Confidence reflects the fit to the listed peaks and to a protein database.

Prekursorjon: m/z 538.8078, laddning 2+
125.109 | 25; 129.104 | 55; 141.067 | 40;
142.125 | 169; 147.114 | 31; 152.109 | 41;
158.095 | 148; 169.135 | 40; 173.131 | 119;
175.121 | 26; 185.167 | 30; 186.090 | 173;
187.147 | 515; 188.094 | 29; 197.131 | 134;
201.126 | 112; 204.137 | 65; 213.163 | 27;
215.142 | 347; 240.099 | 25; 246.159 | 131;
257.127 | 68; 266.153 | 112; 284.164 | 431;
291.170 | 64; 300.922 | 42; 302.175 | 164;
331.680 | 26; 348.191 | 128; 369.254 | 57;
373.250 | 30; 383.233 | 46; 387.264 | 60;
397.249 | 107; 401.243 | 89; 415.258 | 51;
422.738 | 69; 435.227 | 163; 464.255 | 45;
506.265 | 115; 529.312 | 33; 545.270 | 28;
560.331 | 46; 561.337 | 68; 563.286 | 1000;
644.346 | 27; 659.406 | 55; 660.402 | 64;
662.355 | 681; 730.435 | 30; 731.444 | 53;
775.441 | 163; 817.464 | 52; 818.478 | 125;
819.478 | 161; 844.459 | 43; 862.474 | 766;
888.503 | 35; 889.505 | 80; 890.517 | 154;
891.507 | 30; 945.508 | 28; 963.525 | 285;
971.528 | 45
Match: ITSLVGASGSGK
Estimated probability: 99%
Formula: C45H81N13O17; Error: +12.7 ppm; Matched intensity: 72%; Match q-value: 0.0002; Order taken from the database: none
Annotation:
125.109 | 25 ?; 129.104 | 55 y1-H2O; 141.067 | 40 ?;
142.125 | 169 ?; 147.114 | 31 y1; 152.109 | 41 ?;
158.095 | 148 ?; 169.135 | 40 ?; 173.131 | 119 internal SL-CO;
175.121 | 26 ?; 185.167 | 30 internal LV-CO; 186.090 | 173 ?;
187.147 | 515 a2; 188.094 | 29 ?; 197.131 | 134 b2-H2O;
201.126 | 112 internal SL; 204.137 | 65 y2; 213.163 | 27 internal LV;
215.142 | 347 b2; 240.099 | 25 ?; 246.159 | 131 ?;
257.127 | 68 ?; 266.153 | 112 ?; 284.164 | 431 b3-H2O;
291.170 | 64 y3; 300.922 | 42 ?; 302.175 | 164 b3;
331.680 | 26 y8 2+; 348.191 | 128 y4; 369.254 | 57 ?;
373.250 | 30 ?; 383.233 | 46 ?; 387.264 | 60 a4;
397.249 | 107 b4-H2O; 401.243 | 89 internal TSLV; 415.258 | 51 b4;
422.738 | 69 y10-H2O 2+; 435.227 | 163 y5; 464.255 | 45 ?;
506.265 | 115 y6; 529.312 | 33 ?; 545.270 | 28 y7-H2O;
560.331 | 46 ?; 561.337 | 68 ?; 563.286 | 1000 y7;
644.346 | 27 y8-H2O; 659.406 | 55 ?; 660.402 | 64 ?;
662.355 | 681 y8; 730.435 | 30 ?; 731.444 | 53 ?;
775.441 | 163 y9; 817.464 | 52 ?; 818.478 | 125 ?;
819.478 | 161 ?; 844.459 | 43 y10-H2O; 862.474 | 766 y10;
888.503 | 35 ?; 889.505 | 80 ?; 890.517 | 154 ?;
891.507 | 30 ?; 945.508 | 28 y11-H2O; 963.525 | 285 y11;
971.528 | 45 ?

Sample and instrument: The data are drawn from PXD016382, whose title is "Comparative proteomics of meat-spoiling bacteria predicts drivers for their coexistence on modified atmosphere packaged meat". Experimental condition: material: bacterial cells; medium: meat simulation medium; time: exponential growth phase. The proteins underwent trypsin digestion. Instrument: Q Exactive HF-X; fragmentation: HCD.